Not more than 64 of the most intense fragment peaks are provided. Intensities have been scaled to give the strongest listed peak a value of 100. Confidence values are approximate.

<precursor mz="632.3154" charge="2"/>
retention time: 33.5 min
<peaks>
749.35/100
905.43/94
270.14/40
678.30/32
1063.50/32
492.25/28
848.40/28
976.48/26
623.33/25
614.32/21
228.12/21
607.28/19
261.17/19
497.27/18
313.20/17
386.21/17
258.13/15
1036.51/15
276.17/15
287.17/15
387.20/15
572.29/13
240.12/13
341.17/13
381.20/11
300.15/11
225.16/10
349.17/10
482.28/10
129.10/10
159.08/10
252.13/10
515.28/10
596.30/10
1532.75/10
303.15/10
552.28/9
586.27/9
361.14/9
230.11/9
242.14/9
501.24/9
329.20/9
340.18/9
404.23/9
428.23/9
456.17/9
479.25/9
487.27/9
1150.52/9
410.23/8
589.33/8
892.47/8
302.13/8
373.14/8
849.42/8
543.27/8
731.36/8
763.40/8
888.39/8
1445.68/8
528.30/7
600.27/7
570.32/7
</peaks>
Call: LSSAGVAADSETR [99%]
Mods: none
Calculated mass: 1262.6103 Da
Mass error: +4.7 ppm
Explained intensity: 47%
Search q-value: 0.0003
Precursor neutral mass: 1262.616 Da
Fragment annotation:
276.17 → y2
492.25 → y4
607.28 → y5
678.30 → y6
749.35 → y7
848.40 → y8
905.43 → y9
976.48 → y10
1063.50 → y11
1150.52 → y12
515.28 → b6
387.20 → y3-18
888.39 → y9-17
270.14 → b3-18
497.27 → b6-18

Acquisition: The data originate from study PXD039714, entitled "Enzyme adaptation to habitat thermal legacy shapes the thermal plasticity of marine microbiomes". Experimental condition: organism: marine sediment microbial community; material: marine sediment proteome. Proteins were cut into peptides with trypsin. Data were collected on TripleTOF 5600.